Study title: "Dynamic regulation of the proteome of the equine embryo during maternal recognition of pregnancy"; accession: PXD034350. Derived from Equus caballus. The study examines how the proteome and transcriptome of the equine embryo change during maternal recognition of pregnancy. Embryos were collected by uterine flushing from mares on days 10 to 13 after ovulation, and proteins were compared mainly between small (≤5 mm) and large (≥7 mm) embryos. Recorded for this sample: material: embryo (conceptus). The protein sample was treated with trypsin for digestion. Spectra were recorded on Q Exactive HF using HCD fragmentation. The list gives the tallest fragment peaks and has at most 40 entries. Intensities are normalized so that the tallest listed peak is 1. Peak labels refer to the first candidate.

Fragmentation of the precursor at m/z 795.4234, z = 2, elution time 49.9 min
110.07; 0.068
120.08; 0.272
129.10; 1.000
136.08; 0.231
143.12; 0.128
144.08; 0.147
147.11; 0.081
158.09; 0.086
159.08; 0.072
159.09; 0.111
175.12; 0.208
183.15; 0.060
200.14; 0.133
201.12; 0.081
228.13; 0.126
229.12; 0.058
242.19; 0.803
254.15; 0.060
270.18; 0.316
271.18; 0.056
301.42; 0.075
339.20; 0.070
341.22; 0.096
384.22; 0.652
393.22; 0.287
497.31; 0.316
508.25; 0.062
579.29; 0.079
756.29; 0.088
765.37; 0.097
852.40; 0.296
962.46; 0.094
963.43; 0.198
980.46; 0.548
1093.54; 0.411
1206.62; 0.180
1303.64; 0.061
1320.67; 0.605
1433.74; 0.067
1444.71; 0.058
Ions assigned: y1 at 175.12 | y3 at 393.22 | y4 at 508.25 | y5 at 579.29 | y6 at 765.37 | y7 at 852.40 | y8 at 980.46 | y9 at 1093.54 | y10 at 1206.62 | y11 at 1320.67 | y12 at 1433.74 | b2 at 270.18 | b3 at 384.22 | b4 at 497.31 | y1-17 at 158.09 | y8-18 at 962.46 | y8-17 at 963.43 | y11-17 at 1303.64 | a1 at 129.10 | a2 at 242.19 | int LN-28 at 200.14 | int LN at 228.13 | int LNL at 341.22 | F immonium at 120.08 | W immonium at 159.09
Assignment: [+57.0215]-VLNLIQSWADAFR
Confidence in the match: 80%